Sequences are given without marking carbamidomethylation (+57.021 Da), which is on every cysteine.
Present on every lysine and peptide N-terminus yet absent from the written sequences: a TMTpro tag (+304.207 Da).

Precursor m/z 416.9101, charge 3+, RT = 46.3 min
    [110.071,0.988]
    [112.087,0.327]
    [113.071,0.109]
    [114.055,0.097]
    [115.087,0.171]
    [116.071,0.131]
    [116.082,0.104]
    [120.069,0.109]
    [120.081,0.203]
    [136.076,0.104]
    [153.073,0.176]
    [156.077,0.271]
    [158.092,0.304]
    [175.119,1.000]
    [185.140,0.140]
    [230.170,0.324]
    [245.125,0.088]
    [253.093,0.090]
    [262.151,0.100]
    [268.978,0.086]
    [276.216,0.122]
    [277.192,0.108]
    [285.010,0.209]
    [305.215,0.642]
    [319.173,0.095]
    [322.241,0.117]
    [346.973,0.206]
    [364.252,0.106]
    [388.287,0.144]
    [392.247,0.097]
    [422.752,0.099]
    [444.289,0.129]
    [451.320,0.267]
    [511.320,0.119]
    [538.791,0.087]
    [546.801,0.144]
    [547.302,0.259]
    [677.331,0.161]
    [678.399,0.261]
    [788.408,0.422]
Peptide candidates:
#1 RPGTQMVR, probability 0.90
Calculated monoisotopic mass: 1247.7093 Da
Precursor mass error: -0.7 ppm
Intensity explained: 32%
Cleavages seen: 3 of 7
Organism: Homo sapiens
Residues whose order the peaks leave open: P2-Q5, M6-V7
Labelled peaks: 175.119: y1, 788.408: y7, 422.752: b5++, 158.092: y1-NH3, 112.087: imm. R-NH3, 305.215: tag ion

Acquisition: The biological source of the sample is Homo sapiens. Proteolytic enzyme: trypsin. Run on Orbitrap Exploris 480, fragmented with HCD.